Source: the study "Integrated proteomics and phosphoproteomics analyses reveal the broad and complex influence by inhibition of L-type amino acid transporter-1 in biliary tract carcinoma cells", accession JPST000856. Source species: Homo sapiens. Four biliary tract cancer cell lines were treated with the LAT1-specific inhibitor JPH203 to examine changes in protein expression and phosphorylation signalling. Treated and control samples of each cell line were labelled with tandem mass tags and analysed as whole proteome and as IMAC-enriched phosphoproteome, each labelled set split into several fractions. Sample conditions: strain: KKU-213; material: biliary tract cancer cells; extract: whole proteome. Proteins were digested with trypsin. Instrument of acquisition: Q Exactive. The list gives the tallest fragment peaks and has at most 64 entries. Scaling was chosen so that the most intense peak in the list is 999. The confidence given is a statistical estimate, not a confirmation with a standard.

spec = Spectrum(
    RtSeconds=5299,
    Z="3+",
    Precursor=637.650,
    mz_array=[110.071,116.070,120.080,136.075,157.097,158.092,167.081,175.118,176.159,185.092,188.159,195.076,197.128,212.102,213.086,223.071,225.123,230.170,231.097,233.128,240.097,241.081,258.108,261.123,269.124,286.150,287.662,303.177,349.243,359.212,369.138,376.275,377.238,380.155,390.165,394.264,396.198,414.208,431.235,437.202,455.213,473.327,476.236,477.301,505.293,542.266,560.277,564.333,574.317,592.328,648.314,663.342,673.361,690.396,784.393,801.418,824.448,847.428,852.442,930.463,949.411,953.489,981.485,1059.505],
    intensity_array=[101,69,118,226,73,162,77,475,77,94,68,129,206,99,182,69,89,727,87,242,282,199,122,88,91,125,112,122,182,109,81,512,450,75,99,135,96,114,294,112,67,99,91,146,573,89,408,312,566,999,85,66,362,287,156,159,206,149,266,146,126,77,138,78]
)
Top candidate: [TMT6plex]-FQSPYEEQLEQQR
Match probability: 90%
Explained intensity: 70%
Species: Homo sapiens
Observed mass: 1909.928 Da
Peak labels:
m/z 175.118: y_1 +R
m/z 303.177: y_2 +Q
m/z 431.235: y_3 +Q
m/z 560.277: y_4 +E
m/z 673.361: y_5 +L
m/z 801.418: y_6 +Q
m/z 930.463: y_7 +E
m/z 1059.505: y_8 +E
m/z 377.238: b_1 +[TMT6plex]-F
m/z 505.293: b_2 +Q
m/z 592.328: b_3 +S
m/z 852.442: b_5 +PY
m/z 981.485: b_6 +E
m/z 158.092: y_1-NH3
m/z 286.150: y_2-NH3
m/z 414.208: y_3-NH3
m/z 542.266: y_4-H2O
m/z 784.393: y_6-NH3
m/z 574.317: b_3-H2O
m/z 349.243: a_1
m/z 477.301: a_2
m/z 564.333: a_3
m/z 824.448: a_5
m/z 953.489: a_6
m/z 157.097: SP-CO internal
m/z 167.081: SP-H2O internal
m/z 185.092: SP internal
m/z 233.128: PY-CO internal
m/z 240.097: EQ-H2O internal
m/z 258.108: EQ internal
m/z 261.123: PY internal
m/z 390.165: PYE internal
m/z 120.080: imm(F)
m/z 136.075: imm(Y)
m/z 230.170: whole tag